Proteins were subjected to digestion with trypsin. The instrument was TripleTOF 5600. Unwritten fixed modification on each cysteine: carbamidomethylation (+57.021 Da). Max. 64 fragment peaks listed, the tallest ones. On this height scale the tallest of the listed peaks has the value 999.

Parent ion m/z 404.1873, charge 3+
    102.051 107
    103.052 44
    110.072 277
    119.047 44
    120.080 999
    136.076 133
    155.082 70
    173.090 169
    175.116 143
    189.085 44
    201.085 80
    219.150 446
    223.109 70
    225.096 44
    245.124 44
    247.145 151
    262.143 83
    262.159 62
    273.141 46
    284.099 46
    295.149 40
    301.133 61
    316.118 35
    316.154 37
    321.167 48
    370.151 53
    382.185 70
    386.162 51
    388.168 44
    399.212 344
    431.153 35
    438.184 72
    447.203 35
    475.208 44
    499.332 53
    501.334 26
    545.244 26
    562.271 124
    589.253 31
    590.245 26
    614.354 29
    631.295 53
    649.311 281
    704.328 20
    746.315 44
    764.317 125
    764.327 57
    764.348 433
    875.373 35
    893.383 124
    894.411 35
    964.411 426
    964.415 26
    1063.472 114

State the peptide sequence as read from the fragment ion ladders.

Given a precursor m/z of 404.1873 and a charge of 3+, the neutral mass equals 1209.540 Da.

The y series is read from the C-terminus and starts from water plus a proton (19.018):
y1 175.116: +156.098 = R
y3 399.212: +224.096 = possibly H + S (order not shown)
y4 562.271: +163.059 = Y
y5 649.311: +87.040 = S
y6 764.327: +115.016 = D
y7 893.383: +129.056 = E
y8 964.411: +71.028 = A
y9 1063.472: +99.061 = V
From the end of the y ladder to the whole peptide (MH+): 147.08 = F

What the steps support is FVAEDSY[224.096 Da]R; they leave the rest open.

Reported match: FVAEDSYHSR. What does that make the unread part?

The gap of 224.096 is HS, calculated 224.091.
Peptide mass: 1209.541 Da (calculated).

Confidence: 0.99
Ions assigned:
imm. H 110.072
imm. F 120.080
imm. Y 136.076
internal-AE-28 173.090
y1 175.116
internal-AE 201.085
a2 219.150
internal-HS 225.096
y2-17 245.124
b2 247.145
internal-YH 301.133
y5-18^2 316.154
y3-17 382.185
y3 399.212
y7-18^2 438.184
b8^2 475.208
y4-17 545.244
y4 562.271
y5-18 631.295
y5 649.311
y6-18 746.315
y6 764.327
y7-18 875.373
y7 893.383
y8 964.411
y9 1063.472